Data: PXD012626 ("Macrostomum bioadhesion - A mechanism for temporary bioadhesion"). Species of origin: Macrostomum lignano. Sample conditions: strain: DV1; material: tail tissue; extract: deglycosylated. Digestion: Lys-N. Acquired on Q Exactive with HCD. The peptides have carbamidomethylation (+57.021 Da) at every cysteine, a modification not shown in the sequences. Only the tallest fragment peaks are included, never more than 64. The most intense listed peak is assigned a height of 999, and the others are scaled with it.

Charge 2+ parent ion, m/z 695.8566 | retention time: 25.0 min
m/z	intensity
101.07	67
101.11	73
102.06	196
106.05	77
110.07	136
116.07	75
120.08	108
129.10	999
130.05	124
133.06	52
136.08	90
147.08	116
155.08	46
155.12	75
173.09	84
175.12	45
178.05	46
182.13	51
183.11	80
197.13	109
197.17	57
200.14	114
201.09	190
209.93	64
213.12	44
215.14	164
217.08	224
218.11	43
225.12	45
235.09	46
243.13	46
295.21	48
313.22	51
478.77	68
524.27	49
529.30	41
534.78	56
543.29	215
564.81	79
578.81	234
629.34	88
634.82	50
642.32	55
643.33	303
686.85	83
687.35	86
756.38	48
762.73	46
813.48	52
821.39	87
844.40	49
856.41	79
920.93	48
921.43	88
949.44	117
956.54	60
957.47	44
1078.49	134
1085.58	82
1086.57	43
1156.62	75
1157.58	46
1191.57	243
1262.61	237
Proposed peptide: KALEQRVMEAES - 0.99
Molecular formula: C57H99N17O21S
Calculated mass: 1389.6922 Da
Precursor mass error: +4.6 ppm
Share of listed intensity explained: 54%
Bond coverage: 9 of 11
Order not fixed by the main ion series: R6-M8
Matched peaks:
ion	m/z
imm. Q	101.07
a1	101.11
imm. E	102.06
y1	106.05
internal-EA-CO	173.09
b2-H2O	182.13
b2-NH3	183.11
b2	200.14
internal-EA	201.09
internal-LE-CO	215.14
y2-H2O	217.08
internal-LE-H2O	225.12
y2	235.09
internal-LE	243.13
b3-H2O	295.21
b3	313.22
b8²⁺	478.77
b9-NH3²⁺	534.78
b9²⁺	543.29
b10²⁺	578.81
b11-NH3²⁺	634.82
b11²⁺	643.33
precursor-H2O²⁺	686.85
precursor-NH3²⁺	687.35
y7	821.39
y8	949.44
b8	956.54
y9	1078.49
b9	1085.58
b10	1156.62
y10	1191.57
y11	1262.61